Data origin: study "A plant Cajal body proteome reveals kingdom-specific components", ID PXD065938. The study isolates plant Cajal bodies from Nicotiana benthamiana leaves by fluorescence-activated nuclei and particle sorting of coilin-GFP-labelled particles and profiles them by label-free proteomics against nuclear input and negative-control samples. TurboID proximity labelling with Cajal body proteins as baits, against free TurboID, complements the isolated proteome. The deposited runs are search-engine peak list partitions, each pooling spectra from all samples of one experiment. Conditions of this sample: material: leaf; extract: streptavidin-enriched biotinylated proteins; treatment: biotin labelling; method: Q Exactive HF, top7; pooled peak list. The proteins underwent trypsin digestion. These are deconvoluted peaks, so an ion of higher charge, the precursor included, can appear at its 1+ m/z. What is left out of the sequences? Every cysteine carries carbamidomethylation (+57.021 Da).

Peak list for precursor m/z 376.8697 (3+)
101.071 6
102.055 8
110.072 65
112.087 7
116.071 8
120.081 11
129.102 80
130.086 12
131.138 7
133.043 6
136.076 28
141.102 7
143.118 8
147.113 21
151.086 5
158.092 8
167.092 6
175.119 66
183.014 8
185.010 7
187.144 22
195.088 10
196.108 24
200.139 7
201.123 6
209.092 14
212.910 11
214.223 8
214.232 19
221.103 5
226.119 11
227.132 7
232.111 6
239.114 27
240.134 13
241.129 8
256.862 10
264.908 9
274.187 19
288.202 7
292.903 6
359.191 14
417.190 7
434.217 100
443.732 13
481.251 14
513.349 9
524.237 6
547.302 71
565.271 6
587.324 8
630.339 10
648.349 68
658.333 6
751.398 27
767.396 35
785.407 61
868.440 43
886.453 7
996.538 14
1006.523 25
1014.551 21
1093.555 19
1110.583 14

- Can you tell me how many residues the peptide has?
  9 residues.

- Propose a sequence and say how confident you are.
    NKTHTLCVR (very strong, 99%)

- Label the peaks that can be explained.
  175.119,y1
274.187,y2
434.217,y3
547.302,y4
648.349,y5
785.407,y6
886.453,y7
443.732,y7 2+
1014.551,y8
481.251,b4
241.129,b4 2+
158.092,y1-NH3
417.190,y3-NH3
630.339,y5-H2O
767.396,y6-H2O
868.440,y7-H2O
996.538,y8-H2O
226.119,b2-NH3
565.271,b5-NH3
221.103,internal-TH-H2O
239.114,internal-TH
110.072,imm H
112.087,imm R-NH3
133.043,imm C(cam)

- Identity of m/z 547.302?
  That's y4 at m/z 547.302, in other words the last 4 residues (LCVR), charge 1+.

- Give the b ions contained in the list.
  b4.

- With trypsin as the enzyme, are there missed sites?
  1 found, after K2.